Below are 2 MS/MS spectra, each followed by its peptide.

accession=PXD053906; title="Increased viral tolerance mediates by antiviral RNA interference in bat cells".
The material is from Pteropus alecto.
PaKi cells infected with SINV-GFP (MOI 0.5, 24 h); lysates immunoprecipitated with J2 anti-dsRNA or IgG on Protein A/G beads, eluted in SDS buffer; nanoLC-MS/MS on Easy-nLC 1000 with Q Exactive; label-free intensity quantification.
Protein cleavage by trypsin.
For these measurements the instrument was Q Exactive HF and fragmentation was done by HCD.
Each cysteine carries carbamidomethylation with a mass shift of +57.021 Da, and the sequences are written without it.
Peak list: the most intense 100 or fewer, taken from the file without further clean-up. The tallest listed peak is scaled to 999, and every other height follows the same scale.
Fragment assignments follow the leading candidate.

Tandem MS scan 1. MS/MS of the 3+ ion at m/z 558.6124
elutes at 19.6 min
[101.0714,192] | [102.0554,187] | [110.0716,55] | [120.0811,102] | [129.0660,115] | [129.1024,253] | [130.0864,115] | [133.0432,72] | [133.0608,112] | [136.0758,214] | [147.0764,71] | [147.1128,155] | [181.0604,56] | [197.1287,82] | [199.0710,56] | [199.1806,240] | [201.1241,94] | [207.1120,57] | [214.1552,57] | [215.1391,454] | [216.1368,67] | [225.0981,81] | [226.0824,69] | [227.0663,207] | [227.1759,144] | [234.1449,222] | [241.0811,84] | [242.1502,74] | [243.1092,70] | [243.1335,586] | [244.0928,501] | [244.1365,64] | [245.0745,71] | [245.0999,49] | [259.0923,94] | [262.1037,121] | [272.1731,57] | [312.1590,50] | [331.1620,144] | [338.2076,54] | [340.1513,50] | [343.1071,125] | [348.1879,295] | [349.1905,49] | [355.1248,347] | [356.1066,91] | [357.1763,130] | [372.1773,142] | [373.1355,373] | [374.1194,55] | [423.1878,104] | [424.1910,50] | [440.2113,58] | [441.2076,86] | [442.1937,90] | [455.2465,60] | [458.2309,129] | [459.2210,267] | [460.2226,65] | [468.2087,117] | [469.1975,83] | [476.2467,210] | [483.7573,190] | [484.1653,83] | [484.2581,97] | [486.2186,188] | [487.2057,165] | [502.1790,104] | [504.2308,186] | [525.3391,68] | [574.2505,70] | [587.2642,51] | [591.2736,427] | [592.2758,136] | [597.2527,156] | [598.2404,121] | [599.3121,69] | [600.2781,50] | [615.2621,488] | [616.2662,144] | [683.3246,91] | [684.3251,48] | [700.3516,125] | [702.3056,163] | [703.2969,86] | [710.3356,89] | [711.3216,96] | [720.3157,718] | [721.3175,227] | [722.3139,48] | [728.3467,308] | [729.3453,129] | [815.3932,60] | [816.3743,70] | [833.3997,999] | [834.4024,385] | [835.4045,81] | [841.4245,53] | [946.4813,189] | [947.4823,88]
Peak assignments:
101.0714	Q immonium
102.0554	E immonium
129.1024	y_1-18
130.0864	y_1-17
147.1128	y_1
199.1806	internal II-28
214.1552	internal QI-28
215.1391	a_2
216.1368	y_2-18
227.0663	internal ED-18
227.1759	internal II
234.1449	y_2
241.0811	internal EE-18
242.1502	internal QI
243.1092	internal QN
243.1335	b_2
244.0928	internal DQ
244.1365	b_2 isotope
245.0745	internal ED
259.0923	internal EE
331.1620	y_3-17
348.1879	y_3
349.1905	y_3 isotope
355.1248	internal EDQ-18
356.1066	internal EED-18
357.1763	internal DQI
372.1773	b_3
373.1355	internal EDQ
374.1194	internal EED
458.2309	y_4-18
459.2210	y_4-17
460.2226	y_4-17 isotope
469.1975	b_4-18
476.2467	y_4
486.2186	internal EDQI
487.2057	b_4
502.1790	internal EEDQ
574.2505	y_5-17
587.2642	a_5
591.2736	y_5
592.2758	y_5 isotope
597.2527	b_5-18
598.2404	b_5-17
615.2621	b_5
616.2662	b_5 isotope
700.3516	a_6
702.3056	y_6-18
710.3356	b_6-18
711.3216	b_6-17
720.3157	y_6
721.3175	y_6 isotope
728.3467	b_6
729.3453	b_6 isotope
815.3932	y_7-18
816.3743	y_7-17
833.3997	y_7
834.4024	y_7 isotope
835.4045	y_7 2nd isotope
841.4245	b_7
946.4813	y_8
947.4823	y_8 isotope
Peptide call: LEEDQIILEDQNSK (confident)

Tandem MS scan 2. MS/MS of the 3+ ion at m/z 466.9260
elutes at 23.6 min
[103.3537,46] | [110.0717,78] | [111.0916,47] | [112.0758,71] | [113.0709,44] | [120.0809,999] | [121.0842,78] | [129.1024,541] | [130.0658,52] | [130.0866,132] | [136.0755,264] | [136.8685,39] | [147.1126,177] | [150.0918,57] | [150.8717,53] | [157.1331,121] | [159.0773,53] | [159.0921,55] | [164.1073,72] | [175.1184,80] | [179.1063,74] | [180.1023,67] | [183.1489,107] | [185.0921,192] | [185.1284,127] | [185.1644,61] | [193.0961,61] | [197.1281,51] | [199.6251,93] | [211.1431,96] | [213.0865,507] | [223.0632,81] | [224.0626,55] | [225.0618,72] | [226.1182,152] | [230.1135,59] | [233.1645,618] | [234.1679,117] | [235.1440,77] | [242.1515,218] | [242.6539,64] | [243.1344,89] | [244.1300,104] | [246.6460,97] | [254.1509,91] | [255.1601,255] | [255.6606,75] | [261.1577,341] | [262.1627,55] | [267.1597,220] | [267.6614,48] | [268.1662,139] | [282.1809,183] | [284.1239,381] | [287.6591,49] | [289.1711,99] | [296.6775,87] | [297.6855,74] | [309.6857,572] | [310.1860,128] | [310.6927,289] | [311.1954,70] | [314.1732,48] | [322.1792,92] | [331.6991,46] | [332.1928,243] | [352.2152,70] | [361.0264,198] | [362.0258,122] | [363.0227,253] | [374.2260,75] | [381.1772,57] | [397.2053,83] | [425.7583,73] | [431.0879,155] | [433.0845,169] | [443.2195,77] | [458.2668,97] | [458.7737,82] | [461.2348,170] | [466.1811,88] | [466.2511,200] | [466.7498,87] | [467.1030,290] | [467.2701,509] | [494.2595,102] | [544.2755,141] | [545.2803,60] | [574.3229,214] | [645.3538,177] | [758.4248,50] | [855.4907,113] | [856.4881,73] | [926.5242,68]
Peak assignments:
120.0809	F immonium
121.0842	F immonium isotope
129.1024	y_1-18
130.0866	y_1-17
147.1126	y_1
233.1645	a_2
234.1679	a_2 isotope
244.1300	y_2-17
261.1577	b_2
262.1627	b_2 isotope
282.1809	internal APL
284.1239	internal PDA
287.6591	y_5^2
314.1732	y_6-18^2
332.1928	y_3
381.1772	internal PDAP
397.2053	internal DAPL
443.2195	y_4-18
461.2348	y_4
494.2595	internal PDAPL
544.2755	b_5
545.2803	b_5 isotope
574.3229	y_5
645.3538	y_6
855.4907	y_8
856.4881	y_8 isotope
926.5242	y_9
Peptide call: LFPDAPLALEANK (confident)